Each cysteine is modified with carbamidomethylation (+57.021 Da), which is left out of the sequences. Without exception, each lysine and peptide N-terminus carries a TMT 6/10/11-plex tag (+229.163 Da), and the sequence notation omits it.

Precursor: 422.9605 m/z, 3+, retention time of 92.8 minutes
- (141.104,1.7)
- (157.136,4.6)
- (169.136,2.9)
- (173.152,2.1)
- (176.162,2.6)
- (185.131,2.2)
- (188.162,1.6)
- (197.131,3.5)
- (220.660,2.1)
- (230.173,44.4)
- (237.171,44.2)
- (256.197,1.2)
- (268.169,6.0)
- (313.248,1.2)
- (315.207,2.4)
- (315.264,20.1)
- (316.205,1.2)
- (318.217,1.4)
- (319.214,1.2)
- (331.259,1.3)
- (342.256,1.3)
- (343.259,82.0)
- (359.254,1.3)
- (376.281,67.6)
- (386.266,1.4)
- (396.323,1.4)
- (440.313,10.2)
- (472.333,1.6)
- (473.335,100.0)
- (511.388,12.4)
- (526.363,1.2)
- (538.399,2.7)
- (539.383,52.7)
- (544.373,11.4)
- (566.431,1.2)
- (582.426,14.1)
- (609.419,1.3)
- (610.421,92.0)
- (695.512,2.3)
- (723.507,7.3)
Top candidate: LPVAIAPK (confidence 0.99)
PTMs: only the fixed ones | Monoisotopic mass: 1265.8477 Da | Precursor mass error: +9.4 ppm | Share of listed intensity explained: 95% | Backbone bonds with an ion: 7 of 7 | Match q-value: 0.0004 | Source protein: Elongation factor G (Dhaf_2972, B8FYS2) | Taxon: Desulfitobacterium hafniense | Measured neutral mass: 1265.860 Da
Assignments: 157.136 [int. AI-CO] | 169.136 [int. PV-CO] | 185.131 [int. AI] | 197.131 [int. PV] | 230.173 [whole tag] | 237.171 [y2 2+] | 268.169 [int. PVA] | 315.264 [a1] | 343.259 [b1] | 359.254 [y1-NH3] | 376.281 [y1] | 440.313 [b2] | 473.335 [y2] | 511.388 [a3] | 526.363 [y3-H2O] | 539.383 [b3] | 544.373 [y3] | 582.426 [a4] | 610.421 [b4] | 695.512 [a5] | 723.507 [b5]

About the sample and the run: Organism: Desulfitobacterium hafniense DCB-2. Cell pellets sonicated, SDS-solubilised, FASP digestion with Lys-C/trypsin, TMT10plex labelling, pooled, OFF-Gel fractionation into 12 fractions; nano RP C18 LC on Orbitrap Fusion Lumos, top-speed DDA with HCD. Experimental condition: strain: DCB-2; material: cells; extract: OFF-Gel peptide fraction; fraction: 12. Protein cleavage by trypsin. MS/MS on Orbitrap Fusion Lumos, fragmentation by HCD.